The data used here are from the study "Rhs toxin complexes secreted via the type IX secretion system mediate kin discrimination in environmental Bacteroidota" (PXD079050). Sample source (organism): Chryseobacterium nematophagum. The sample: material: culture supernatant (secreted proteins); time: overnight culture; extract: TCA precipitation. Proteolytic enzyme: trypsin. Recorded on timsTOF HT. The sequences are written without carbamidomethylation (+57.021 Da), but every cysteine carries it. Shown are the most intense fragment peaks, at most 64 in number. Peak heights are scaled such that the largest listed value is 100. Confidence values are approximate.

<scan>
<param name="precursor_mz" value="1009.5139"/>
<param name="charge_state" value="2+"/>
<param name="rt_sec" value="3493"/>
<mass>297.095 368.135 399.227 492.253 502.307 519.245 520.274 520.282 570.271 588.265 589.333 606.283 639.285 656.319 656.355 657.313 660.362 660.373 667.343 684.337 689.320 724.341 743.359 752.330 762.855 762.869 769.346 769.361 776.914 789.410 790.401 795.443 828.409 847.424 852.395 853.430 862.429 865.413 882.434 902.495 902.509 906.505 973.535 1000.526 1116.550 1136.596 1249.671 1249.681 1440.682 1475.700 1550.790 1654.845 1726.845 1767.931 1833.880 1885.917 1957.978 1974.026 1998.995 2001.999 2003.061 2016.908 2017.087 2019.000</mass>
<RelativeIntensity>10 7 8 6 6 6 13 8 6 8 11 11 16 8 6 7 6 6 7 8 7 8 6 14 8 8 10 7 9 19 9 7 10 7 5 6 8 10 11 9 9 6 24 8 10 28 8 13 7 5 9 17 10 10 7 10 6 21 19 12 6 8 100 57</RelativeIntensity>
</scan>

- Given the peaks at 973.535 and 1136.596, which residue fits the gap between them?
  Spacing 163.061 -> tyrosine (Y), residue mass 163.063.

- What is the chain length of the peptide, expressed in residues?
  18 amino acid residues.

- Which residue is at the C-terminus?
  K, that is, lysine.

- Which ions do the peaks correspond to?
  492.253 is b4, 502.307 is y5, 589.333 is y6, 606.283 is b5, 660.362 is y7, 752.330 is b6-NH3, 769.346 is b6, 789.410 is y8, 865.413 is b7-NH3, 882.434 is b7, 902.495 is y9, 973.535 is y10, 1000.526 is precursor-H2O++, 1116.550 is b9, 1136.596 is y11, 1249.681 is y12, 1654.845 is y15, 1726.845 is b15-NH3, 1767.931 is y16

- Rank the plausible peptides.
  YSLQNYLYAIEASNIAGK (0.99)

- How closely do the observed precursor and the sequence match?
  Since the calculated m/z is 1009.5151, the error works out to -1.2 ppm.

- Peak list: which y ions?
  y5, y6, y7, y8, y9, y10, y11, y12, y15 and y16.

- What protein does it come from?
  Uncharacterized protein (D1631_00955, A0A3M7TBB9), residues 85 to 102; it is shared, with other genes numbering 1.